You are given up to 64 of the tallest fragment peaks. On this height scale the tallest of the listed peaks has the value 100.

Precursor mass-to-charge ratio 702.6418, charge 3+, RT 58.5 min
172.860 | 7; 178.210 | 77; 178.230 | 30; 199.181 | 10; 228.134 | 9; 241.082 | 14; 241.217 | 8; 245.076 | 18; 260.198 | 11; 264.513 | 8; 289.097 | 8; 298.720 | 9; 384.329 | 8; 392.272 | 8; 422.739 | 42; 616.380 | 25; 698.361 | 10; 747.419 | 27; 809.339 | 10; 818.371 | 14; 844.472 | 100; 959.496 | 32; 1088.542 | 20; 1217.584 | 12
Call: EDLNC(+57.02)QEEEDPMNK(+114.04)LK (confident, 98%)
Formula: C84H136N24O35S2 | Precursor mass error: -0.3 ppm | Intensity explained: 61% | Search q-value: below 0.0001 | From protein: Eukaryotic translation initiation factor 3 subunit G (EIF3G, O75821) | Location: 135-150 | Organism: Homo sapiens
Ions assigned: [(844.47, "y6"), (422.74, "y6^2"), (959.50, "y7"), (747.42, "y5"), (616.38, "y4"), (1088.54, "y8"), (245.08, "b2"), (1217.58, "y9"), (260.20, "y2"), (809.34, "y12-NH3^2"), (228.13, "int. LN"), (289.10, "int. C(+57.02)Q")]

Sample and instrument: The sample derives from Homo sapiens. Conditions of this sample: strain: HEK293T; material: cells; genotype: mysterin wild type overexpression; extract: K-ε-GG ubiquitin remnant peptide enrichment. Digestion of the proteins employed trypsin. Tandem mass spectra were obtained on Orbitrap Fusion Lumos by means of HCD fragmentation.